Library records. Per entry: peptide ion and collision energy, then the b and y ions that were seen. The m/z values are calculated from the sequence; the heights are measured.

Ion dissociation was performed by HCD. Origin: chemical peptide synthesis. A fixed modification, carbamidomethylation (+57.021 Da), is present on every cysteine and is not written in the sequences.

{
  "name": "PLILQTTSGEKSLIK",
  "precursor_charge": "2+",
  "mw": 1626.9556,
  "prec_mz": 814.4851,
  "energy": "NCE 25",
  "mz": [147.113,211.144,260.197,324.228,437.312,565.371,684.890,709.417,765.959,861.504,962.552,1063.599,1191.658,1304.742,1368.773,1417.826,1481.857],
  "rel_int": [47,71,33,100,48,25,17,70,17,27,42,63,62,84,17,28,23],
  "ion": ["y(1)","b(2)","y(2)","b(3)","b(4)","b(5)","b(13)²⁺","y(13)²⁺","y(14)²⁺","y(8)","y(9)","y(10)","y(11)","y(12)","b(13)","y(13)","b(14)"]
}

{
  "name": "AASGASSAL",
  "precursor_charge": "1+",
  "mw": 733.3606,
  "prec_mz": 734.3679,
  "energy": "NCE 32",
  "mz": [132.102,143.081,203.139,230.114,287.135,290.171,358.172,377.203,445.204,448.240,505.262,532.236,592.294,603.273],
  "rel_int": [6,15,37,21,96,12,100,20,47,4,5,37,16,24],
  "ion": ["y(1)","b(2)","y(2)","b(3)","b(4)","y(3)","b(5)","y(4)","b(6)","y(5)","y(6)","b(7)","y(7)","b(8)"]
}

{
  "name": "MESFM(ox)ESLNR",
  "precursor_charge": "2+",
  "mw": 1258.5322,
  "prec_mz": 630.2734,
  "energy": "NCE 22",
  "mz": [175.119,261.090,289.162,348.122,383.182,402.246,456.716,489.278,495.191,500.232,564.753,618.321,642.226,765.356,771.269,858.301,912.424,971.385,999.456,1085.428,1128.499],
  "rel_int": [8,93,16,22,6,10,8,26,4,40,12,38,8,38,5,2,22,2,100,2,13],
  "ion": ["y(1)","b(2)","y(2)","b(3)","y(6)²⁺","y(3)","y(7)²⁺","y(4)","b(4)","y(8)²⁺","y(9)²⁺","y(5)","b(5)","y(6)","b(6)","b(7)","y(7)","b(8)","y(8)","b(9)","y(9)"]
}

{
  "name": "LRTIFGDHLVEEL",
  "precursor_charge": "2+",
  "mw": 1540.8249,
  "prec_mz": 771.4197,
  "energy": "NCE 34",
  "mz": [132.102,261.145,270.192,371.240,402.224,470.754,484.324,489.255,527.296,576.830,631.393,641.351,688.414,705.872,714.878,739.398,803.441,911.447,940.500,1053.584,1058.515,1152.652,1281.695],
  "rel_int": [5,1,1,1,1,100,2,1,37,14,2,17,2,7,1,1,51,1,21,7,1,2,1],
  "ion": ["y(1)","y(2)","b(2)","b(3)","b(7)²⁺","b(8)²⁺","b(4)","y(4)","b(9)²⁺","b(10)²⁺","b(5)","b(11)²⁺","b(6)","b(12)²⁺","y(12)²⁺","y(6)","b(7)","y(8)","b(8)","b(9)","y(9)","b(10)","b(11)"]
}

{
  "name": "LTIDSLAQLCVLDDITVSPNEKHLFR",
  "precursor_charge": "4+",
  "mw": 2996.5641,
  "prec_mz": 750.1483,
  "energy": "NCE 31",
  "mz": [175.119,215.139,322.187,435.271,472.259,520.785,530.282,564.301,572.330,613.836,643.366,664.359,700.425,714.403,720.902,778.415,835.928,842.462,892.471,942.005,943.511,1022.020,1040.564,1078.562,1127.596,1226.664,1327.712,1327.729],
  "rel_int": [95,64,22,14,8,40,14,51,22,26,16,59,10,20,24,31,50,32,47,19,9,24,61,20,100,22,31,31],
  "ion": ["y(1)","b(2)","y(2)","y(3)","y(7)²⁺","y(8)²⁺","b(5)","y(9)²⁺","y(4)","y(10)²⁺","b(6)","y(11)²⁺","y(5)","b(7)","y(12)²⁺","y(13)²⁺","y(14)²⁺","b(8)","y(15)²⁺","y(16)²⁺","y(7)","y(17)²⁺","y(8)","y(18)²⁺","y(9)","y(10)","y(11)","b(12)"]
}

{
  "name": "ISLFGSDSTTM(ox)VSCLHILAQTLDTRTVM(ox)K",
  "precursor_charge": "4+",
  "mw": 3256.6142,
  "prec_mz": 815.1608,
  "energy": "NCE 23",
  "mz": [147.113,201.123,314.207,461.276,518.297,605.329,720.356,750.387,751.413,753.421,885.105,933.122,933.442,982.145,1002.024,1051.558],
  "rel_int": [7,24,13,12,4,4,8,9,8,6,7,40,100,24,13,7],
  "ion": ["y(1)","b(2)","b(3)","b(4)","b(5)","b(6)","b(7)","y(19)³⁺","y(6)","y(13)²⁺","y(23)³⁺","y(25)³⁺","b(17)²⁺","y(26)³⁺","y(17)²⁺","y(18)²⁺"]
}

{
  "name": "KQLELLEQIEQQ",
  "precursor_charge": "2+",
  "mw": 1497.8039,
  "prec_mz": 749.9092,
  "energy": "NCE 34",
  "mz": [147.076,257.161,275.135,363.231,370.245,404.178,427.753,491.782,499.287,517.262,548.324,612.372,612.845,645.320,725.456,774.363,854.498,887.447,982.557,1095.641,1224.683,1352.742],
  "rel_int": [100,8,29,4,15,8,10,6,16,4,2,33,1,2,37,1,28,1,43,19,13,3],
  "ion": ["y(1)","b(2)","y(2)","b(6)²⁺","b(3)","y(3)","b(7)²⁺","b(8)²⁺","b(4)","y(4)","b(9)²⁺","b(5)","b(10)²⁺","y(5)","b(6)","y(6)","b(7)","y(7)","b(8)","b(9)","b(10)","b(11)"]
}

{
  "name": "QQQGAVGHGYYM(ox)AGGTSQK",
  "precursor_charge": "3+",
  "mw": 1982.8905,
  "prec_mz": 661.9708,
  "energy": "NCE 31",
  "mz": [147.113,257.124,275.171,385.183,479.719,520.273,577.294,648.331,658.290,686.801,736.335,771.854,795.367,800.365,855.370,864.394,958.430,1121.493,1178.515],
  "rel_int": [40,46,14,12,14,15,87,75,27,59,46,32,37,100,27,40,36,18,43],
  "ion": ["y(1)","b(2)","y(2)","b(3)","y(9)²⁺","y(5)","y(6)","y(7)","y(12)²⁺","y(13)²⁺","y(14)²⁺","y(15)²⁺","y(8)","y(16)²⁺","b(17)²⁺","y(17)²⁺","y(9)","y(10)","y(11)"]
}

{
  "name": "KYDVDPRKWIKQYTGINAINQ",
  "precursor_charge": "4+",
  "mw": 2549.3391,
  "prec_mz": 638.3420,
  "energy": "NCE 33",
  "mz": [147.076,204.100,261.119,292.166,374.203,407.193,437.725,445.241,501.772,506.261,519.956,594.812,621.288,627.000,651.354,664.695,702.709,715.392,726.388,764.083,779.430,860.962,911.486,939.997,996.539,1002.537,1053.560,1089.079],
  "rel_int": [62,2,59,5,1,7,1,1,1,2,3,1,100,1,3,3,8,3,13,1,35,1,1,1,3,1,2,9],
  "ion": ["y(1)","b(3)²⁺","y(2)","b(2)","y(3)","b(3)","b(7)²⁺","y(4)","b(8)²⁺","b(4)","b(12)³⁺","b(9)²⁺","b(5)","b(15)³⁺","b(10)²⁺","b(16)³⁺","b(17)³⁺","y(18)³⁺","b(18)³⁺","b(19)³⁺","b(12)²⁺","b(13)²⁺","b(14)²⁺","b(15)²⁺","b(16)²⁺","b(8)","b(17)²⁺","b(18)²⁺"]
}

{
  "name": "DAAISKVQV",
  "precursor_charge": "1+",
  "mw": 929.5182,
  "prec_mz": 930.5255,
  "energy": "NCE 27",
  "mz": [187.071,246.145,258.108,345.213,371.193,458.225,473.308,560.340,586.320,673.424,685.388,744.461,813.446,815.499],
  "rel_int": [2,2,25,2,26,21,13,26,16,6,100,3,39,5],
  "ion": ["b(2)","y(2)","b(3)","y(3)","b(4)","b(5)","y(4)","y(5)","b(6)","y(6)","b(7)","y(7)","b(8)","y(8)"]
}

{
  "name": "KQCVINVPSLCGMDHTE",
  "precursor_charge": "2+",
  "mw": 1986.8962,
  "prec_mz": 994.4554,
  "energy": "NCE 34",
  "mz": [148.060,249.108,257.161,386.167,417.191,501.194,516.260,629.344,632.234,689.256,743.387,842.455,849.287,962.371],
  "rel_int": [35,23,67,100,40,49,57,61,28,72,38,42,47,16],
  "ion": ["y(1)","y(2)","b(2)","y(3)","b(3)","y(4)","b(4)","b(5)","y(5)","y(6)","b(6)","b(7)","y(7)","y(8)"]
}